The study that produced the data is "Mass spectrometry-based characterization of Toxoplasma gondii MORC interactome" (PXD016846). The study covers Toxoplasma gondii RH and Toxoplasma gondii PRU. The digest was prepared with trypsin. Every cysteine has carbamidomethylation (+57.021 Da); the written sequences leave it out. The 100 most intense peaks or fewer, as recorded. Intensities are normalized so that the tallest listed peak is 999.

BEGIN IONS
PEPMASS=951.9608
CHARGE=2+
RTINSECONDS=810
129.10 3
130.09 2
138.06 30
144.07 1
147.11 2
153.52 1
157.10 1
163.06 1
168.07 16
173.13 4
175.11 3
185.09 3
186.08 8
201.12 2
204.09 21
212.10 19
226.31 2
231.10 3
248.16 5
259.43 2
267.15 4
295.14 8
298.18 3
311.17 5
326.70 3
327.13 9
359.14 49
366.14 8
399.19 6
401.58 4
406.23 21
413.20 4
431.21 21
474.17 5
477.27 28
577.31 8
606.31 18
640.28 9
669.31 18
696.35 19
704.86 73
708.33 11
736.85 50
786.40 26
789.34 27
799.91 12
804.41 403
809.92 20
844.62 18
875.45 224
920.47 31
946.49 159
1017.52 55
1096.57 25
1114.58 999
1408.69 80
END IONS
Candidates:
- TTLDPNM(ox)PAAAPTEAGTTK (0.99)
Mods: oxidation on M7
Elemental formula: C79H131N21O31S
Error: +1.6 ppm
Share of listed intensity explained: 87%
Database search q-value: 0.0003
Protein match: Uncharacterized protein (BN1205_003070, B6KH95)
Organism: Toxoplasma gondii
Observed mass: 1901.907 Da
Order not fixed by the main ion series: T1-D4, P5-M7, P12-T13, G16-T17
Marked peaks: y1-H2O+ 129.10, y1-NH3+ 130.09, y1+ 147.11, a2+ 175.11, b2-H2O+ 185.09, int(PN) 212.10, int(TE) 231.10, y2+ 248.16, b3-H2O+ 298.18, int(PAAA) 311.17, int(DPN) 327.13, int(PNM(ox)) 359.14, y4+ 406.23, b4-H2O+ 413.20, b4+ 431.21, int(DPNM(ox)) 474.17, y5+ 477.27, y6+ 606.31, y15-CH4SO++ 704.86, y15++ 736.85, y8-H2O+ 786.40, b7+ 789.34, y8+ 804.41, y9+ 875.45, y10+ 946.49, y11+ 1017.52, y12-H2O+ 1096.57, y12+ 1114.58